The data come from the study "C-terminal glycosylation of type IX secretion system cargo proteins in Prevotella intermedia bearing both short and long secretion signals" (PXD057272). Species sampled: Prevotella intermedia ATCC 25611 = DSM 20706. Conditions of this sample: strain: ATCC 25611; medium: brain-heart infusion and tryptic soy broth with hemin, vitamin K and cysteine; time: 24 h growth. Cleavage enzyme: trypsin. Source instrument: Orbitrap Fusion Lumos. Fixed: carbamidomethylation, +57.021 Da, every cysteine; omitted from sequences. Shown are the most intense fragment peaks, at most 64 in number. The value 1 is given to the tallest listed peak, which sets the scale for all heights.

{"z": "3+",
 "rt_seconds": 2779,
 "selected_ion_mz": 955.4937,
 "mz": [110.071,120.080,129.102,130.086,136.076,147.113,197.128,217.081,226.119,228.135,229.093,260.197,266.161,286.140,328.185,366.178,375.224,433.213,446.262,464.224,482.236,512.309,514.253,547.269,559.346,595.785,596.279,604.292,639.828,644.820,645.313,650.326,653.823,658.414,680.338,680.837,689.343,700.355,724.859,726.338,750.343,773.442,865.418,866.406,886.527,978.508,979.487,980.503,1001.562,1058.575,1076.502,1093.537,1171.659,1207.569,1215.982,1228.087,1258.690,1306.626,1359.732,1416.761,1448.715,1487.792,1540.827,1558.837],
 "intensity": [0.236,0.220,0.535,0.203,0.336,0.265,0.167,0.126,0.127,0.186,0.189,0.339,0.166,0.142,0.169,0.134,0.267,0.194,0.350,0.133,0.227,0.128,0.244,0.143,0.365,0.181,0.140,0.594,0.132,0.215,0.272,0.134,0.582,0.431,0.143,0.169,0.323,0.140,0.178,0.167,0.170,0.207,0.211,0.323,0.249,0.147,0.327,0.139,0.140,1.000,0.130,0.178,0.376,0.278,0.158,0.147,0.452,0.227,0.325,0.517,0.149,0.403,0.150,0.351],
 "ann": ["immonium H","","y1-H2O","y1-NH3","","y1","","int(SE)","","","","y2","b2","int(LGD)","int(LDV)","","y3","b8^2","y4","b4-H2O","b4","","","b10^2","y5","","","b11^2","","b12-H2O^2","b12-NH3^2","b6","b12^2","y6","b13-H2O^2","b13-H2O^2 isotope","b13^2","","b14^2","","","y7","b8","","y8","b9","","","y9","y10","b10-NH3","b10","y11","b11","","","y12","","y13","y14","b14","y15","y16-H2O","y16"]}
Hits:
1. KHSEPASQIN(deam)NVAAGTSLGDLDVLADLK (prob. 0.80)
2. KHSEPASQ(deam)INNVAAGTSLGDLDVLADLK (prob. 0.15)